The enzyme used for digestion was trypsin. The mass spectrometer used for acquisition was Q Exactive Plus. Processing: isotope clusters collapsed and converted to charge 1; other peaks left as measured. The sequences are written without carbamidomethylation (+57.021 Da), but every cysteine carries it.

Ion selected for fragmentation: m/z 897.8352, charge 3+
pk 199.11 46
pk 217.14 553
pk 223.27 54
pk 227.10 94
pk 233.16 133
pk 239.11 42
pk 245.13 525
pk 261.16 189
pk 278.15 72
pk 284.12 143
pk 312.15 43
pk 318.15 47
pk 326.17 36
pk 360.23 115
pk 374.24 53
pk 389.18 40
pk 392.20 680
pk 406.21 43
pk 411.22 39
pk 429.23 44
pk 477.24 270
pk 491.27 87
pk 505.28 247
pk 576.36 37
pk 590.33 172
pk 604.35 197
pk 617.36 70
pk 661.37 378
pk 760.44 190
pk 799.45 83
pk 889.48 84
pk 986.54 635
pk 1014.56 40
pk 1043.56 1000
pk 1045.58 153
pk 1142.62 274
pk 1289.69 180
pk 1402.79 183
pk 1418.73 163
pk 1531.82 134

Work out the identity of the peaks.
278.15 y2, 406.21 y3, 590.33 y5, 661.37 y6, 760.44 y7, 889.48 y8, 986.54 y9, 1043.56 y10, 1142.62 y11, 1289.69 y12, 1418.73 y13, 1531.82 y14, 245.13 b2, 392.20 b3, 505.28 b4, 604.35 b5, 1402.79 b12, 389.18 y3-NH3, 1014.56 b9-H2O, 217.14 a2, 576.36 a5, 199.11 internal PE-CO, 227.10 internal PE, 233.16 internal LF-CO, 261.16 internal LF, 284.12 internal GPE, 326.17 internal PEV, 360.23 internal FLV, 374.24 internal LFL, 429.23 internal VIDT

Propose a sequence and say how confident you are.
MLFLVIDTVKLEFVGPEVAIAQMK, probability 0.99

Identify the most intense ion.
m/z 1043.56, ion y10, the last 10 residues (GPEVAIAQMK), charge 1+.

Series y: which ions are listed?
y2, y3, y5, y6, y7, y8, y9, y10, y11, y12, y13 and y14.